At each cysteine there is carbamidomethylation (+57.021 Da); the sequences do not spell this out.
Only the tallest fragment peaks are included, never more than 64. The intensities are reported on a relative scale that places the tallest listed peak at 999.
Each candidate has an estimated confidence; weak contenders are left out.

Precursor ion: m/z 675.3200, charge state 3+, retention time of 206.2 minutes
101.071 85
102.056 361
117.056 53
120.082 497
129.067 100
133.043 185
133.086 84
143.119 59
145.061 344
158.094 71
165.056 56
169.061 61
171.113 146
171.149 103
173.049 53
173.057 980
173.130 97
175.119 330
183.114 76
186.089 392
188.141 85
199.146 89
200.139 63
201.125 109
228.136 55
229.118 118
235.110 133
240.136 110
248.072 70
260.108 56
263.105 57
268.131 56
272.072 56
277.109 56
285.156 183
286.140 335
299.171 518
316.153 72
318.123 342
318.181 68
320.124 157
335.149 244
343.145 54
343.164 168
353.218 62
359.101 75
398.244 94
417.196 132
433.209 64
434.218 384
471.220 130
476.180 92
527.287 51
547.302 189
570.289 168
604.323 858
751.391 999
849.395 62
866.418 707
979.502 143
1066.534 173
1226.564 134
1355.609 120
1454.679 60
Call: [Carbamyl]-ELGQVVECSLDFGLVCR (prob. 0.90)
Modified residues: carbamylation on the N-terminus
Elemental formula: C85H138N24O29S2
Precursor error: -6.0 ppm
Bond coverage: 16 of 16
From protein: Mucin-5B (MUC5B, Q9HC84)
Taxon: Homo sapiens
Order not shown by the fragments: none
Matched peaks: immonium Q = 101.071 | immonium E = 102.056 | immonium F = 120.082 | immonium C(cam) = 133.043 | LG-CO internal = 143.119 | a1 = 145.061 | y1-NH3 = 158.094 | LG internal = 171.113 | VV-CO internal = 171.149 | b1 = 173.057 | SL-CO internal = 173.130 | y1 = 175.119 | SL-H2O internal = 183.114 | GQ internal = 186.089 | VV internal = 199.146 | QV-CO internal = 200.139 | SL internal = 201.125 | QV internal = 228.136 | VE internal = 229.118 | DF-CO internal = 235.110 | CS internal = 248.072 | VC internal = 260.108 | DF internal = 263.105 | b2-H2O = 268.131 | GQV internal = 285.156 | b2 = 286.140 | LGQ internal = 299.171 | SLD internal = 316.153 | y2-NH3 = 318.123 | FGL internal = 318.181 | DFG internal = 320.124 | y2 = 335.149 | b3 = 343.164 | y3-NH3 = 417.196 | LDFG internal = 433.209 | y3 = 434.218 | b4 = 471.220 | VECS internal = 476.180 | y4 = 547.302 | b5 = 570.289 | y5 = 604.323 | y6 = 751.391 | y7-NH3 = 849.395 | y7 = 866.418 | y8 = 979.502 | y9 = 1066.534 | y10 = 1226.564 | y11 = 1355.609 | y12 = 1454.679

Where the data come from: Organism(s): Homo sapiens. Experimental condition: material: induced sputum supernatant. Enzyme: trypsin. How were the ions fragmented? By HCD.